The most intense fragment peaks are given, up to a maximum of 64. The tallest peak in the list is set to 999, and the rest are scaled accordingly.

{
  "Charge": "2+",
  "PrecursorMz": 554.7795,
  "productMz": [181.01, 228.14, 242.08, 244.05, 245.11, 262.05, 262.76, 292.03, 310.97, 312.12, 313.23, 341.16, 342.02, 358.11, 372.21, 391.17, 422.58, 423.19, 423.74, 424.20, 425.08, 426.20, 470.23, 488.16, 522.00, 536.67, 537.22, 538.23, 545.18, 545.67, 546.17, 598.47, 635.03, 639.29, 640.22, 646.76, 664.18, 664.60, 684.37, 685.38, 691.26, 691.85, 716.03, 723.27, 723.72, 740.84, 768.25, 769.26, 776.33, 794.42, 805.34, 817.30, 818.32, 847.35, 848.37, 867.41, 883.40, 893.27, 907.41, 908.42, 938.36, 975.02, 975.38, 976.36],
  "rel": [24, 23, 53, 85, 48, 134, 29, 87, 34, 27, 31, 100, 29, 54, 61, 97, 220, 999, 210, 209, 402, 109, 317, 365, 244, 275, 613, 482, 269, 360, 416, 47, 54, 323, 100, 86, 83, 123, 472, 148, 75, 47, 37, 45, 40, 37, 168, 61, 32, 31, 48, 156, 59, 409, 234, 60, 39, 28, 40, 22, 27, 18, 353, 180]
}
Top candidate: VAAVETLYQD
Est. probability: 99%
Next best: nothing close
Modified residues: none | Calculated mass: 1107.5448 Da | Intensity explained: 46% | Bonds covered: 8 of 9 | Observed mass: 1107.544 Da | Specificity: one end was not made by the enzyme | Stretches of unproven order: V1-A2
Identified fragments: [(242.08, "b3"), (244.05, "y2-H2O"), (262.05, "y2"), (313.23, "a4"), (341.16, "b4"), (425.08, "y3"), (426.20, "y3 M+1"), (470.23, "b5"), (538.23, "y4"), (545.67, "p-H2O^2+"), (639.29, "y5"), (640.22, "y5 M+1"), (684.37, "b7"), (685.38, "b7 M+1"), (768.25, "y6"), (769.26, "y6 M+1"), (847.35, "b8"), (848.37, "b8 M+1"), (867.41, "y7"), (938.36, "y8"), (975.38, "b9"), (976.36, "b9 M+1")]

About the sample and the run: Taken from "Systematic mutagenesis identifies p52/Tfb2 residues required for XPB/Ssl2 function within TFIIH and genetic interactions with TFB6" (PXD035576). The material is from Saccharomyces cerevisiae. The sample: material: Rad3-protein A immunoprecipitate (TFIIH) from whole-cell extract; medium: CSM minus leucine; extract: IgG pull-down, TEV elution, trypsin digest. Digested with trypsin. These spectra were measured on Orbitrap Eclipse. Fragments were measured at unit resolution, so match them within 0.5 m/z.